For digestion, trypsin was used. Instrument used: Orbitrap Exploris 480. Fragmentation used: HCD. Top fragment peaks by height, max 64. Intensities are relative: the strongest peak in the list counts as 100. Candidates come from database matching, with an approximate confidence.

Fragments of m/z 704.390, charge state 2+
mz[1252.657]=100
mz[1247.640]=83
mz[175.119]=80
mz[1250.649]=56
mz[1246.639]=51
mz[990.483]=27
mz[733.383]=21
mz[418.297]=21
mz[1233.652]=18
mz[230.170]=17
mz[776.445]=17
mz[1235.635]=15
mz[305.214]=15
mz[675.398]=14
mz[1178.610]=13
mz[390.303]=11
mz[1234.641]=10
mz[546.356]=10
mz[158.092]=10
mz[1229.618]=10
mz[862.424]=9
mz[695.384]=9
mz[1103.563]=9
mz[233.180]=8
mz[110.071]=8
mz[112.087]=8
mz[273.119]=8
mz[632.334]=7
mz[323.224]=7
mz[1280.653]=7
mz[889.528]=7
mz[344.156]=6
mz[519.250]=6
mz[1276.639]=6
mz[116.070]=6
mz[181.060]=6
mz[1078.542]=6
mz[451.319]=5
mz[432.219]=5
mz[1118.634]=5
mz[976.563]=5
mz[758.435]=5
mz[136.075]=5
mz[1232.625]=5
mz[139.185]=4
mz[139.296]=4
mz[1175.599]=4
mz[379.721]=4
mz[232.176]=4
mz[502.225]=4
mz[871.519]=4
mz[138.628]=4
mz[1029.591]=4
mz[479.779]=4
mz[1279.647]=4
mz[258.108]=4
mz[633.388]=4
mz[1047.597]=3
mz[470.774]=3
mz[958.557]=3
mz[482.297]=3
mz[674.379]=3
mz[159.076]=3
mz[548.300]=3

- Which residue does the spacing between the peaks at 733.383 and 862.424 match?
  That is a gap of 129.041, so it matches glutamate (E) (residue mass 129.043).

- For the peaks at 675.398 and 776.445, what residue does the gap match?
  Taking the difference yields 101.047, in agreement with threonine (T), residue mass 101.048.

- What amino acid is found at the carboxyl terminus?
  R, arginine.

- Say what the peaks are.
  - 175.119: y1+
- 432.219: y4+
- 519.250: y5+
- 632.334: y6+
- 733.383: y7+
- 862.424: y8+
- 990.483: y9+
- 418.297: b1+
- 546.356: b2+
- 675.398: b3+
- 776.445: b4+
- 889.528: b5+
- 976.563: b6+
- 1047.597: b7+
- 1118.634: b8+
- 1233.652: b9+
- 158.092: y1-NH3+
- 273.119: y2-NH3+
- 344.156: y3-NH3+
- 502.225: y5-NH3+
- 758.435: b4-H2O+
- 871.519: b5-H2O+
- 958.557: b6-H2O+
- 1029.591: b7-H2O+
- 390.303: a1+
- 695.384: precursor-H2O++
- 258.108: int. AAD
- 112.087: imm R-NH3
- 305.214: intact tag

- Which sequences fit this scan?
  #1 [TMTpro]-LQETLSAADR 0.99

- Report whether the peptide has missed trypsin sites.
  There are none.

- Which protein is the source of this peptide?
  DNA-dependent protein kinase catalytic subunit (PRKDC, P78527), residues 15 to 24.

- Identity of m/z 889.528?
  m/z 889.528 is due to b5+, that is, the first 5 residues (LQETL), charge 1+.